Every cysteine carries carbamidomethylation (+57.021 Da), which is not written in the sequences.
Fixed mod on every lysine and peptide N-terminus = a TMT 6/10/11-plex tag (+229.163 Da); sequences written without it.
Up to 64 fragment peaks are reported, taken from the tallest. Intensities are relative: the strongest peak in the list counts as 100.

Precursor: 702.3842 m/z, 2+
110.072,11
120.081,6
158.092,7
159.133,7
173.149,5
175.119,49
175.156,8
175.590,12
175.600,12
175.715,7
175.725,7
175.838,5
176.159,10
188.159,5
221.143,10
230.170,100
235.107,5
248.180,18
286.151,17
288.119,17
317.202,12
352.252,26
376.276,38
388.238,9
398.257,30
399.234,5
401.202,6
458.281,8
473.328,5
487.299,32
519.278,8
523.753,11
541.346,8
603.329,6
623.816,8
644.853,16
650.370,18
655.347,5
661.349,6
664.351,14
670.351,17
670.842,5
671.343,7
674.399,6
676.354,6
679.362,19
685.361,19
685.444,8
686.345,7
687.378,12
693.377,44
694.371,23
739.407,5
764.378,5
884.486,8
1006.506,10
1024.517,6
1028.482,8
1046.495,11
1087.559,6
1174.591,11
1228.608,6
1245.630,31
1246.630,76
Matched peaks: 376.276 y1 +K; 1087.559 y8; 317.202 b1 +S; 388.238 b2 +A; 519.278 b3 +M; 764.378 b6 +SSA; 1028.482 b8 +IE[+21.9819]; 693.377 parent-H2O^2+; 230.170 cleaved tag
Best match: SAMSSAIEK with a sodium ion in place of a proton (+21.982 Da); the site is not settled (0.40)

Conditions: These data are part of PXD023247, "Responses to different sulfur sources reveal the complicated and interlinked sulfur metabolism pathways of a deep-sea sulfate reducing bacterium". Source organism: Oceanidesulfovibrio marinus. A sulfate-reducing bacterium isolated from deep-sea cold seep sediment was grown in sulfate-reducing medium with different added sulfur sources (sulfate, thiosulfate, sulfite, sulfide) or incubated in situ at a cold seep versus the laboratory, and its proteome was compared by TMT-labelled quantitative proteomics. The runs are high-pH reverse-phase fractions of a pooled TMT-labelled peptide mixture. Proteolysis: trypsin. The instrument in this experiment was Q Exactive Plus; ions were fragmented by HCD.